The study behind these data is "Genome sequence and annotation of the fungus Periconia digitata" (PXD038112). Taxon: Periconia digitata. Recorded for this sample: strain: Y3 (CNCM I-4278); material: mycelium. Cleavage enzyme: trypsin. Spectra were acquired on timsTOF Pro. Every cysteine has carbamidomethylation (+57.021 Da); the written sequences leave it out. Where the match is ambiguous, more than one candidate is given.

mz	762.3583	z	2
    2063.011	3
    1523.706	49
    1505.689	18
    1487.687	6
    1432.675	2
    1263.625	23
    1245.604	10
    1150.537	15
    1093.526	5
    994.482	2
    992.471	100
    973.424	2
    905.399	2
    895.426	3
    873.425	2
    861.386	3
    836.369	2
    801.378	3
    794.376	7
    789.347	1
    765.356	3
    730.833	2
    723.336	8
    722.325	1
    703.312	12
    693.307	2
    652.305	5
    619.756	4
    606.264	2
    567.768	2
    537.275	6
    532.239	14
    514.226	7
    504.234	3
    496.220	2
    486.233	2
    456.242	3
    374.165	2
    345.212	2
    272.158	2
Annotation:
- 992.471: y(10)
- 1523.706: precursor
- 1263.625: y(13)
- 1150.537: y(12)
- 532.239: b(5)
- 1245.604: y(13)-H2O
- 723.336: y(7)
- 514.226: b(5)-H2O
- 794.376: y(8)
- 537.275: y(5)
- 1093.526: y(11)
- 652.305: y(6)
- 895.426: y(9)
- 801.378: b(8)
- 374.165: b(3)
- 272.158: int LGT
Potential peptides:
* EMLGTPTAADGGFTR: 99%
Modifications: none | Calculated monoisotopic mass: 1522.7086 Da | Bonds covered: 9 of 14 | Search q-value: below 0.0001 | Protein match: SH3 domain-containing protein (PDIGIT_LOCUS10974, A0A9W4UP80) | Observed mass: 1522.702 Da